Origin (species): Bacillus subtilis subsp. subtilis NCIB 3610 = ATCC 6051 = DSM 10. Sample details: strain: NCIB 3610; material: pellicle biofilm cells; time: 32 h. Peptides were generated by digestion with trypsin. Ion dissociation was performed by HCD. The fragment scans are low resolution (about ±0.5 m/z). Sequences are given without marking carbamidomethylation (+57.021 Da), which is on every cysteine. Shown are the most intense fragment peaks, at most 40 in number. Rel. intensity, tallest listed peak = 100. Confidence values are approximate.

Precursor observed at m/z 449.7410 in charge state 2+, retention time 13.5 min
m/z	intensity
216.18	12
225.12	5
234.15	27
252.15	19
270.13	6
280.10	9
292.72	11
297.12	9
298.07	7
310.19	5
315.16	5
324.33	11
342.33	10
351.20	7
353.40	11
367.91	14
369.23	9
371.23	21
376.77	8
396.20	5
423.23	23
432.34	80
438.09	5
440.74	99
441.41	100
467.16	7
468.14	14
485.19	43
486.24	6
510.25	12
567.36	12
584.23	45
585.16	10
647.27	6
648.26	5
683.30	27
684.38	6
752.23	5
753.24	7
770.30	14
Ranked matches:
  QSVVNHSK (confidence 99%)
PTMs: none | Chemical formula: C37H63N13O13 | Matched intensity: 54% | Cleavages seen: 7 of 7 | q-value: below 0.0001 | Protein: Bifunctional protein GlmU (glmU, P14192) | Location: 312-319 | Protein's organism: Bacillus subtilis | Order not fixed by the main ion series: none
Peak labels:
216.18	12	b2 or y2-H2O
225.12	5	unassigned
234.15	27	y2
252.15	19	unassigned
270.13	6	unassigned
280.10	9	unassigned
292.72	11	y5++
297.12	9	b3-H2O
298.07	7	unassigned
310.19	5	unassigned
315.16	5	b3
324.33	11	unassigned
342.33	10	y6++
351.20	7	unassigned
353.40	11	unassigned
367.91	14	unassigned
369.23	9	unassigned
371.23	21	y3
376.77	8	unassigned
396.20	5	b4-H2O
423.23	23	unassigned
432.34	80	unassigned
438.09	5	unassigned
440.74	99	precursor-H2O++
441.41	100	unassigned
467.16	7	y4-H2O
468.14	14	y4-NH3
485.19	43	y4
486.24	6	y4 isotope
510.25	12	b5-H2O
567.36	12	unassigned
584.23	45	y5
585.16	10	y5 isotope
647.27	6	b6-H2O
648.26	5	unassigned
683.30	27	y6
684.38	6	y6 isotope
752.23	5	b7
753.24	7	unassigned
770.30	14	y7